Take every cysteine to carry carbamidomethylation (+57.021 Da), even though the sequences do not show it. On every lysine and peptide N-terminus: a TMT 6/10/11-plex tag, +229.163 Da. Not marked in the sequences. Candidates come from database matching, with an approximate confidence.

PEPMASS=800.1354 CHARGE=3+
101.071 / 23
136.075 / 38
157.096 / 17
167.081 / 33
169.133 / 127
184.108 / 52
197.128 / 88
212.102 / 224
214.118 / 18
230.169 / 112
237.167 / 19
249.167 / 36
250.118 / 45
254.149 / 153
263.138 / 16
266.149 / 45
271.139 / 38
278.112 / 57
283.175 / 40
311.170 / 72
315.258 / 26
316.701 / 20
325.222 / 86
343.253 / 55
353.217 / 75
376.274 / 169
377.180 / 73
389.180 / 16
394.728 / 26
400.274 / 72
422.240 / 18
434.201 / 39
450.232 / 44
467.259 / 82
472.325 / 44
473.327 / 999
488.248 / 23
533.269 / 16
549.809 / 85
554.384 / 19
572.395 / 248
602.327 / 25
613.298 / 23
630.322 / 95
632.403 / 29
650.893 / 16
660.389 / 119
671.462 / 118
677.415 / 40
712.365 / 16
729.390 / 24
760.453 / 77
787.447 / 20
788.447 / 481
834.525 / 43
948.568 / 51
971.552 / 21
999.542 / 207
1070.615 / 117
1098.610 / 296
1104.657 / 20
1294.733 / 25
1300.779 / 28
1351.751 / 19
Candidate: IGPYQPNVPVGVNYVVPK
ID confidence: 99%
Modifications: only the fixed ones; Elemental formula: C108[13C]8H182N24[15N]2O28; Mass error: +0.7 ppm; Intensity explained: 87%; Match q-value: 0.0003; Neutral mass: 2397.384 Da; Residues whose order the peaks leave open: P3-Y4, P6-N7, P9-V10
Peak annotations:
- 376.27: y1
- 473.33: y2
- 237.17: y2 2+
- 572.40: y3
- 671.46: y4
- 834.53: y5
- 948.57: y6
- 1104.66: y8
- 1300.78: y10
- 650.89: y10 2+
- 343.25: b1
- 400.27: b2
- 660.39: b4
- 788.45: b5
- 999.54: b7
- 1098.61: b8
- 1294.73: b10
- 1351.75: b11
- 554.38: y3-H2O
- 315.26: a1
- 760.45: a5
- 971.55: a7
- 1070.62: a8
- 157.10: int VG
- 169.13: int VP-CO
- 184.11: int PN-CO
- 197.13: int VP
- 212.10: int PN
- 214.12: int NV
- 250.12: int NY-CO
- 254.15: int PVG
- 263.14: int YV
- 271.14: int GVN
- 278.11: int NY
- 311.17: int PNV
- 353.22: int VPVG
- 377.18: int VNY
- 389.18: int PYQ
- 434.20: int GVNY
- 467.26: int PVGVN
- 630.32: int PVGVNY
- 101.07: Imm-Q
- 136.08: Imm-Y
- 230.17: intact tag

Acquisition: The specimen is from Gallus gallus. Bursa ground in liquid nitrogen, TCA/acetone precipitation, SDS lysis, trypsin digestion, TMT labelling and pooling, high-pH reversed-phase fractionation into 6 fractions; nanoLC (EASY-nLC 1000) Q Exactive Plus DDA. Conditions of this sample: strain: specific-pathogen-free chicken; material: bursa of Fabricius; fraction: 5. Proteins were cut into peptides with trypsin. Instrument: Q Exactive Plus, HCD.